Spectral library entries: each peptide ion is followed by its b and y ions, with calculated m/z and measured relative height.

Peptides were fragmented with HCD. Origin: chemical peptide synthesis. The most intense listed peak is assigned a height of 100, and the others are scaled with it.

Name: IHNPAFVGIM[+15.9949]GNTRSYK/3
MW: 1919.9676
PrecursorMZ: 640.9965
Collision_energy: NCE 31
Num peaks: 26
147.113 10 y1
251.150 100 b2
310.176 2 y2
365.193 45 b3
397.208 2 y3
418.724 4 b8++
486.732 8 y8++
533.283 5 b5
543.274 5 y9++
571.785 9 y10++
621.319 4 y11++
654.357 4 y5
680.352 11 b6
684.840 2 b13++
694.853 8 y12++
730.372 6 y13++
768.400 4 y6
778.898 79 y14++
825.421 25 y7
835.920 61 y15++
949.525 2 b9
972.457 23 y8
1085.541 2 y9
1142.562 23 y10
1241.631 7 y11
1388.699 6 y12

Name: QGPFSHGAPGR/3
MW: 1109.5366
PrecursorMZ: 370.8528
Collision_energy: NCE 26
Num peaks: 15
165.100 12 y3++
175.119 9 y1
186.087 4 b2
232.140 3 y2
297.659 51 y6++
329.193 62 y3
341.175 74 y7++
400.230 15 y4
414.709 60 y8++
457.252 100 y5
463.236 44 y9++
491.746 21 y10++
594.311 13 y6
681.343 11 y7
828.411 2 y8

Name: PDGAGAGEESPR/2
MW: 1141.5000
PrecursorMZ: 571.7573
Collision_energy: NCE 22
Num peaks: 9
213.087 50 b2
341.146 75 b4
469.204 50 b6
488.246 25 y4
674.310 100 y6
745.348 25 y7
802.369 100 y8
930.428 75 y10
1045.454 50 y11

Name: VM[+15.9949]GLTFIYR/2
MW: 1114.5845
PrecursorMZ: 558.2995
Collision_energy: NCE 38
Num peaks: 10
175.119 16 y1
247.111 10 b2
304.133 14 b3
338.182 9 y2
451.266 10 y3
598.335 20 y4
699.382 50 y5
812.466 12 y6
869.488 100 y7
1016.523 4 y8

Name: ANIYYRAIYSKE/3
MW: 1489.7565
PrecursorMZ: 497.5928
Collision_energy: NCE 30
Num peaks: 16
148.060 10 y1
186.087 86 b2
276.155 20 y2
299.171 11 b3
320.171 3 y5++
363.187 18 y3
433.740 15 y7++
515.272 90 y8++
526.251 20 y4
596.803 100 y9++
639.335 8 y5
653.346 64 y10++
710.372 18 y6
866.473 4 y7
1029.536 6 y8
1192.600 4 y9

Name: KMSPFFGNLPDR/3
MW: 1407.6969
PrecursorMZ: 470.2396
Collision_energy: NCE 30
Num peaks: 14
175.119 31 y1
194.103 9 y3++
250.645 2 y4++
260.143 6 b2
290.146 5 y2
347.175 8 b3
387.199 100 y3
444.228 15 b4
500.283 14 y4
591.296 48 b5
614.326 18 y5
671.347 41 y6
818.416 10 y7
909.429 18 b8